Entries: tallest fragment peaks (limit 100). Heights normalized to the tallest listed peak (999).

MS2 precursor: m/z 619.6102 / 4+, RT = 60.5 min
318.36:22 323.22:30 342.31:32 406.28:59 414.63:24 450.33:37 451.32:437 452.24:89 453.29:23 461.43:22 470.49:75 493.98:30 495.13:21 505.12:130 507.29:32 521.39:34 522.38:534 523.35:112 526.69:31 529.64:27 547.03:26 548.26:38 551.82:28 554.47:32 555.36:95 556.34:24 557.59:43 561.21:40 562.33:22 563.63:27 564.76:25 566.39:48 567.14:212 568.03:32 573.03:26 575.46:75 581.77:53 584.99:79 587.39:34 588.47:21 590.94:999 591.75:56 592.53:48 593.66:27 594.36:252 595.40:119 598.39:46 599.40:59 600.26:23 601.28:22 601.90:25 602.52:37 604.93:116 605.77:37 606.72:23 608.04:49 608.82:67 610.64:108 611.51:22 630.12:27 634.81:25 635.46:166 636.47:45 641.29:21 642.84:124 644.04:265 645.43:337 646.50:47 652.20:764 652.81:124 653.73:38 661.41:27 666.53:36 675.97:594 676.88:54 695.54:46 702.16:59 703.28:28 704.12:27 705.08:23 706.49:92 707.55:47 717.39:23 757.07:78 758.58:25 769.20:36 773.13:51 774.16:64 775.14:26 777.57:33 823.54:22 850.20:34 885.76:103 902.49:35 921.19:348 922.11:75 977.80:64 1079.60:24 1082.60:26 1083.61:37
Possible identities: {"[TMTpro]-LHQQQPLHPEWAALAK[TMTpro]": 0.99}
Mods: a TMTpro tag on the N-terminus and a TMTpro tag on K16
Molecular formula: C102[13C]14H181N27[15N]4O28
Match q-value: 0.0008
From protein: Methylmalonyl-CoA mutase, mitochondrial (MMUT, P22033)
Annotated peaks: 451.32 y1, 522.38 y2, 635.46 y3, 706.49 y4, 777.57 y5, 555.36 b2, 644.04 b8++, 505.12 b10+++, 567.14 b11+++, 885.76 b12++, 590.94 b12+++, 921.19 b13++, 652.20 b14+++, 675.97 b15+++, 452.24 y1 13C, 523.35 y2 13C, 556.34 b2 13C, 636.47 y3 13C, 707.55 y4 13C

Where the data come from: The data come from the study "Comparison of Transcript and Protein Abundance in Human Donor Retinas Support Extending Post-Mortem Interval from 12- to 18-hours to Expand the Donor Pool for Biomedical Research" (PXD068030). The sample was obtained from Homo sapiens. The sample: material: retina (macular punch inferior to fovea); mixed in multiplex: post-mortem interval 12 h and 18 h, 7 donors; fraction: high pH fraction 30% acetonitrile. Protease used: trypsin. Spectra from Orbitrap Eclipse, fragmentation method CID. Fragments were measured at unit resolution, so match them within 0.5 m/z.